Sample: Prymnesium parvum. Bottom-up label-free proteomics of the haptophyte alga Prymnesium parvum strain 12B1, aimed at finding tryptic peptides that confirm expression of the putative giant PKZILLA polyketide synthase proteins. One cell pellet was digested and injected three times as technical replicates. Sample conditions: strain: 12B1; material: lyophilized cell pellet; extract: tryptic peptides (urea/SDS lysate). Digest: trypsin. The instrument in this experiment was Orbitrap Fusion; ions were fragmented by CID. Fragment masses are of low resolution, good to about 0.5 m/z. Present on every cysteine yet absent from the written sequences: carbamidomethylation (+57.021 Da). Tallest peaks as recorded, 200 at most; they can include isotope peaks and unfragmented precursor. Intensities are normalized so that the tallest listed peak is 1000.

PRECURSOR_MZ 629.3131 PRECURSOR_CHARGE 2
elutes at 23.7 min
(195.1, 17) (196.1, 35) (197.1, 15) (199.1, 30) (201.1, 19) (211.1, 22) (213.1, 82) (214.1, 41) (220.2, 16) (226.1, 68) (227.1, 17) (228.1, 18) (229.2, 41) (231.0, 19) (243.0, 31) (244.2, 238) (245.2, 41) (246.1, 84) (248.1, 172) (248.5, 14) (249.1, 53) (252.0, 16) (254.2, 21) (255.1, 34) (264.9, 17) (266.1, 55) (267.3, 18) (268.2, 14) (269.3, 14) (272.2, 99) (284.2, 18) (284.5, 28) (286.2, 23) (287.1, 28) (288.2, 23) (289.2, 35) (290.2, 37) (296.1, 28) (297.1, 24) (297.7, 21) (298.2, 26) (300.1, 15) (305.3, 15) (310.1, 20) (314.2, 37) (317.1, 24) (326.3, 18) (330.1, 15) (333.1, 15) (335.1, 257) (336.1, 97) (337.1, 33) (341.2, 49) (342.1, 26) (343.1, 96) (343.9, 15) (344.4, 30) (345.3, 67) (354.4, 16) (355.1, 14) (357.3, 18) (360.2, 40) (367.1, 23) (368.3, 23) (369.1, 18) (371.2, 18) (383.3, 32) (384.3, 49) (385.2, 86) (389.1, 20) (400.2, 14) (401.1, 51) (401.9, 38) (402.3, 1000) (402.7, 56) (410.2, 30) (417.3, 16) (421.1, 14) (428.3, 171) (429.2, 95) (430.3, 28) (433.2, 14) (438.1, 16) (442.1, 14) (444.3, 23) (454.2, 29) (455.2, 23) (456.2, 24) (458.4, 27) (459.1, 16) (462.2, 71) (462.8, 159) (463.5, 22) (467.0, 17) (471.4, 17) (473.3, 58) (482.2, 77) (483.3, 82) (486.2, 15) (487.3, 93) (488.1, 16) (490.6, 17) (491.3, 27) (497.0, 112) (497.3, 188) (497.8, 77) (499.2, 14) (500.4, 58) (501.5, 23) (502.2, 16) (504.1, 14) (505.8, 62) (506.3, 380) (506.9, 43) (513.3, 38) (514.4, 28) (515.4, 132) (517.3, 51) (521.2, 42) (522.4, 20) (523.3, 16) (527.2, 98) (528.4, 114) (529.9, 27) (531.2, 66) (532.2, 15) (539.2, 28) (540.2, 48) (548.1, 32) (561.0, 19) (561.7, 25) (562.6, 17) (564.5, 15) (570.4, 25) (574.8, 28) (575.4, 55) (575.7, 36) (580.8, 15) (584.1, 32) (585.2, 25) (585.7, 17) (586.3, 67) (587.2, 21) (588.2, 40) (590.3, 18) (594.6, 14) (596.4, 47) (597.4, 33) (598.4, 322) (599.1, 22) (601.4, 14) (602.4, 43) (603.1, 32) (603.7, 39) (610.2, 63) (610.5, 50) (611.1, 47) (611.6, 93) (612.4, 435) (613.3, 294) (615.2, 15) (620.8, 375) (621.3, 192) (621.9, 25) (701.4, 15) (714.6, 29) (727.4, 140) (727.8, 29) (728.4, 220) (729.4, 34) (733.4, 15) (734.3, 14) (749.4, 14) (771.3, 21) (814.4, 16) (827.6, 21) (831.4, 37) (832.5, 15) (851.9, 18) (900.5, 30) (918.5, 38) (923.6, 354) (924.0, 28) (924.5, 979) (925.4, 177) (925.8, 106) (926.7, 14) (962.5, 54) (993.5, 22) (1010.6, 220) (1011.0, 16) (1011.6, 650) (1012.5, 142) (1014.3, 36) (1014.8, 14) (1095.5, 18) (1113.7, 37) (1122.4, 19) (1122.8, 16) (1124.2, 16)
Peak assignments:
m/z 341.2: y3+ +GHK
m/z 428.3: y4+ +S
m/z 527.2: y5+ +V
m/z 727.4: y7+ +VT
m/z 923.6: y9+ +PV
m/z 462.8: y9++
m/z 1010.6: y10+ +S
m/z 248.1: b2+ +SC
m/z 335.1: b3+ +S
m/z 531.2: b5+ +PV
m/z 410.2: y4-H2O+
m/z 497.0: y10-H2O++
m/z 317.1: b3-H2O+
m/z 513.3: b5-H2O+
m/z 612.4: b6-H2O+
m/z 621.3: precursor-NH3++
m/z 532.2: b5+ 13C
Call: SCSPVVTVSGHK
Estimated confidence: high, 99%
Modifications: only the fixed ones; Error: -5.3 ppm; Share of listed intensity explained: 19%; Observed mass: 1256.612 Da